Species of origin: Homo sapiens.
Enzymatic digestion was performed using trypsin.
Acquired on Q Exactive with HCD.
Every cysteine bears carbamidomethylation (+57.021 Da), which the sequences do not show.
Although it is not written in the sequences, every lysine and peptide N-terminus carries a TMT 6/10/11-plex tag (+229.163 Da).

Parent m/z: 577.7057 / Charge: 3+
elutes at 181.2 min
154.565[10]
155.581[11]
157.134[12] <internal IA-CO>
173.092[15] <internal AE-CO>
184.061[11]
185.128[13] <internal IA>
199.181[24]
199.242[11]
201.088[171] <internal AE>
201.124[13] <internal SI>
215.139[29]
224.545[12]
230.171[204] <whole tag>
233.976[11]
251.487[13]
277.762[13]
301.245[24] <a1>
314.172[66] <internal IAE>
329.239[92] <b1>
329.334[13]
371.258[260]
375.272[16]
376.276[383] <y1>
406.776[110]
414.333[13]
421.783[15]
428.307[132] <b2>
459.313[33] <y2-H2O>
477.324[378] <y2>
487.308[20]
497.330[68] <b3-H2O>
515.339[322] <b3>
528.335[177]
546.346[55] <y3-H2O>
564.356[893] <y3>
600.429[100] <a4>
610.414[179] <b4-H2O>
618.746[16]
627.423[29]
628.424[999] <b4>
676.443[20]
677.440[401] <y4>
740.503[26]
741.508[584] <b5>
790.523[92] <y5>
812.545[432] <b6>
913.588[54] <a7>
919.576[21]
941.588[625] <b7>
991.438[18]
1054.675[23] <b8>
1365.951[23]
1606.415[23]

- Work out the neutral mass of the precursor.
  It is 1730.095 Da, since (m/z − 1.00728) × 3 gives that value.

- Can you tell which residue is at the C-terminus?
  K, that is, lysine.

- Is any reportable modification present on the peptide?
  No, nothing to report.

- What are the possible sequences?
  VVSIIAELLSTK [very strong, 99%]

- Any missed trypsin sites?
  Zero missed sites.

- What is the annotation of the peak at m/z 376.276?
  The ion y1 gives the peak at m/z 376.276; it corresponds to the last residue (K), charge 1+.

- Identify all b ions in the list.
  b1, b2, b3, b4, b5, b6, b7 and b8.